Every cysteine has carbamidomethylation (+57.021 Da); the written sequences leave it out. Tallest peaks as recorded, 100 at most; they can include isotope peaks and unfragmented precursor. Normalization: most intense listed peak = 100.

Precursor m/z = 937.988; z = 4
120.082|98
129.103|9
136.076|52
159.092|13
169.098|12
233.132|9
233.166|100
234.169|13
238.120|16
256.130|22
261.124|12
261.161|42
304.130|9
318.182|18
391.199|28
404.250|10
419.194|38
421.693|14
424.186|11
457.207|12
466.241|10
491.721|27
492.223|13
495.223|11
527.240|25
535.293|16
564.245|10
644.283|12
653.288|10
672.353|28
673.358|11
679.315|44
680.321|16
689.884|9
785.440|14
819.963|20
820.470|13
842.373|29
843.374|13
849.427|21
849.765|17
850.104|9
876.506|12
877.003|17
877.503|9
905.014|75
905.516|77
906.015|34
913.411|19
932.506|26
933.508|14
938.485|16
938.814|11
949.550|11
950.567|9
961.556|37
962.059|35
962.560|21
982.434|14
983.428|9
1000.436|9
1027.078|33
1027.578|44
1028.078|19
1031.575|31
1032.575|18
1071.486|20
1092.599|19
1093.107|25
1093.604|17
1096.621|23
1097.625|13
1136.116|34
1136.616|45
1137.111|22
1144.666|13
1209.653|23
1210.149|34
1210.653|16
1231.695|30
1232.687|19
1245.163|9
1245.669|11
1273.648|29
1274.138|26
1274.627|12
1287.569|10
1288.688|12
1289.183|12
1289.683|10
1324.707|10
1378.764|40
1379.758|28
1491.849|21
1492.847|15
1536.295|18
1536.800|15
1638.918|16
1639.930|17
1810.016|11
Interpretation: FIPSAYPYYASAFSMMLGLFIFSIVFLHMKEK
Estimated confidence: 99%
Chemical formula: C184H266N36O42S3; Bonds covered: 21 of 31; Protein: Dolichyl-diphosphooligosaccharide--protein glycosyltransferase 48 kDa subunit (DDOST, P39656); Protein positions: 421-452; Organism: Homo sapiens; Neutral mass: 3747.923 Da
Fragment assignments: a2 = 233.17; imm F = 120.08; y15^2 M+1 = 905.52; y15^2 = 905.01; imm Y = 136.08; y19^2 M+1 = 1136.62; y17^2 M+1 = 1027.58; int PSAYPY = 679.32; b2 = 261.16; y11 = 1378.76; int PSAY = 419.19; y16^2 = 961.56; y16^2 M+1 = 962.06; y20^2 M+1 = 1210.15; y15^2 M+2 = 906.02; y19^2 = 1136.12; y17^2 = 1027.08; y8 = 1031.58; y10 = 1231.70; y11 M+1 = 1379.76; y5 = 672.35; y7 = 932.51; y18^2 M+1 = 1093.11; y20^2 = 1209.65; int PSA = 256.13; y19^2 M+2 = 1137.11; y16^2 M+2 = 962.56; y12 = 1491.85; y13^2 = 819.96; y18^2 = 1092.60; y17^2 M+2 = 1028.08; y8 M+1 = 1032.58; int GLF = 318.18; y18^2 M+2 = 1093.60; y14^2 M+1 = 877.00; y13 M+1 = 1639.93; int PSA-H2O = 238.12; int PSAYPY M+1 = 680.32; y4 = 535.29; y20^2 M+2 = 1210.65; y13 = 1638.92; y12 M+1 = 1492.85; y7 M+1 = 933.51; y6 = 785.44; y13^2 M+1 = 820.47; a2 M+1 = 234.17; y9 = 1144.67; y14^2 = 876.51; y22^2 M+1 = 1289.18; int YP = 261.12; y22^2 = 1288.69; int AYPY = 495.22; int YPY = 424.19; y5 M+1 = 673.36; y21^2 M+1 = 1245.67; y22^2 M+2 = 1289.68; y3 = 404.25; y1-H2O = 129.10; y21^2 = 1245.16; y14^2 M+2 = 877.50; y11^2 = 689.88

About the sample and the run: The sample material stems from Homo sapiens. Protein digestion was performed with trypsin. Fragmentation used: HCD.